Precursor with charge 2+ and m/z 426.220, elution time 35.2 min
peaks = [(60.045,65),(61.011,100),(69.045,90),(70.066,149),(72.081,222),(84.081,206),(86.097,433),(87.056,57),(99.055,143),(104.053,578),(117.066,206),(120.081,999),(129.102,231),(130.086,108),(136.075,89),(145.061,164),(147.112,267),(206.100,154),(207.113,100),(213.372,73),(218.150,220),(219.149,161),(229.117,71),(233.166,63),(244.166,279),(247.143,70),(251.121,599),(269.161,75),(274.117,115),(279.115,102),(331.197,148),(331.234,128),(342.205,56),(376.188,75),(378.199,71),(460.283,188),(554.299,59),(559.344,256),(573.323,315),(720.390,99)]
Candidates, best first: {"MFIESPK": "99%"}
Mods: none
Elemental formula: C39H62N8O11S
Share of listed intensity explained: 60%
Protein: SRPBCC family protein (V1I91_15690, A0ABU7IX13)
Neutral mass: 850.425 Da
Peak annotations: 60.045 -> imm S, 70.066 -> imm P, 84.081 -> imm K-NH3, 86.097 -> imm L/I, 104.053 -> imm M, 120.081 -> imm F, 129.102 -> y1-H2O, 130.086 -> y1-NH3, 147.112 -> y1, 244.166 -> y2, 251.121 -> a2, 279.115 -> b2, 331.197 -> y3, 573.323 -> y5, 720.390 -> y6

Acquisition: Species sampled: Maribacter sp. MAR_2009_72. Conditions of this sample: strain: MAR_2009_72 (DSM 29384); material: cells; medium: HaHa_100V with 0.3 g/L casamino acids; treatment: galactose; dose: 2 g/L; time: harvest at OD600 0.25. Proteolytic enzyme: trypsin. Peptides were fragmented with HCD and the spectra were recorded on Q Exactive HF.